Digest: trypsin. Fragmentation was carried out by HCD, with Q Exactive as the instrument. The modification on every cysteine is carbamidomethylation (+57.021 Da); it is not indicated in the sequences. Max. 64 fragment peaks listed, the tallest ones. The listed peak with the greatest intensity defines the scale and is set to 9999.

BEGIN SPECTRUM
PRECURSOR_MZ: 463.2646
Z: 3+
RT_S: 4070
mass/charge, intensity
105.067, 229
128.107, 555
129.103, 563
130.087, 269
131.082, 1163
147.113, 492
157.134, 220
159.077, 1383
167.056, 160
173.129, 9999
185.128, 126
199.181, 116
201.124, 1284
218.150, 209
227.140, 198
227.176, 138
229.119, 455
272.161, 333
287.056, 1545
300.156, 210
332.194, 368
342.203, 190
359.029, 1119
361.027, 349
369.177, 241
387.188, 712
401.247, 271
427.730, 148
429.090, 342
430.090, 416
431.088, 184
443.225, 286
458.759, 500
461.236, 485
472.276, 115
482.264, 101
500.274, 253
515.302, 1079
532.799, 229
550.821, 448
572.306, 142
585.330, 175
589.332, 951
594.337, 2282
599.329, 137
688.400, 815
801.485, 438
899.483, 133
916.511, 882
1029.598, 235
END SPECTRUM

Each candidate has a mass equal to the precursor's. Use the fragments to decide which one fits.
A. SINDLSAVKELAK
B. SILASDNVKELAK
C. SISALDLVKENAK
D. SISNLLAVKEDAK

Option: C; peptide: SISALDLVKENAK. The matched b and y ions number 4 for A, 9 for B, 16 for C and 5 for D.

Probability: 99%
Marked peaks:
129.103 → y1-H2O
130.087 → y1-NH3
131.082 → internal-SA-CO
147.113 → y1
157.134 → internal-AL-CO
159.077 → internal-SA
173.129 → a2
185.128 → internal-AL
201.124 → b2
218.150 → y2
229.119 → internal-LD
272.161 → internal-ISA
300.156 → internal-ALD
332.194 → y3
342.203 → internal-LDL
387.188 → internal-SALD
401.247 → y7²⁺
443.225 → y4-H2O
458.759 → y8²⁺
461.236 → y4
472.276 → b5
515.302 → y9²⁺
550.821 → y10²⁺
572.306 → y5-NH3
585.330 → y11-H2O²⁺
589.332 → y5
594.337 → y11²⁺
688.400 → y6
801.485 → y7
899.483 → y8-NH3
916.511 → y8
1029.598 → y9